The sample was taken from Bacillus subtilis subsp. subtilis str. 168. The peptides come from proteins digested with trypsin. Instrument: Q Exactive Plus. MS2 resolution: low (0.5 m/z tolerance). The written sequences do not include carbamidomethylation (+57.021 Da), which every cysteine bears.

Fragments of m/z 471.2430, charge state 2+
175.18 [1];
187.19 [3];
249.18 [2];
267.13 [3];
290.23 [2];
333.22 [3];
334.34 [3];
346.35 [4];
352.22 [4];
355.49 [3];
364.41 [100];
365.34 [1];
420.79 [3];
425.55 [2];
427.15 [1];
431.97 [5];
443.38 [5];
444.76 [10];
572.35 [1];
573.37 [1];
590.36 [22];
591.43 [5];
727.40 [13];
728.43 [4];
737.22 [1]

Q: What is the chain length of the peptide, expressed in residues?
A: Length: 8 residues.

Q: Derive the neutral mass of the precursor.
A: 940.471 Da, calculated as (m/z − 1.00728) × 2.

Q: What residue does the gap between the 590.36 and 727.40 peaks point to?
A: Difference 137.04, in line with histidine (H) (residue mass 137.06).

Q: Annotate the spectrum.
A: 175.18 y1 | 333.22 y3 | 590.36 y5 | 727.40 y6 | 364.41 y6^2+ | 420.79 y7^2+ | 352.22 b3 | 443.38 y4-18 | 572.35 y5-18 | 187.19 a2 | 728.43 y6 M+1

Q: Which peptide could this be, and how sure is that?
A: TLHEQSAR
Reliability: almost certain, 99%

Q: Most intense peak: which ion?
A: m/z 364.41 is labelled y6^2+, which refers to the last 6 residues (HEQSAR), charge 2+.

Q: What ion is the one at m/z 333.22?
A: m/z 333.22 is assigned as y3, that is, the last 3 residues (SAR), charge 1+.

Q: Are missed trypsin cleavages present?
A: The peptide contains none.

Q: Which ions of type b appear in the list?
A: b3.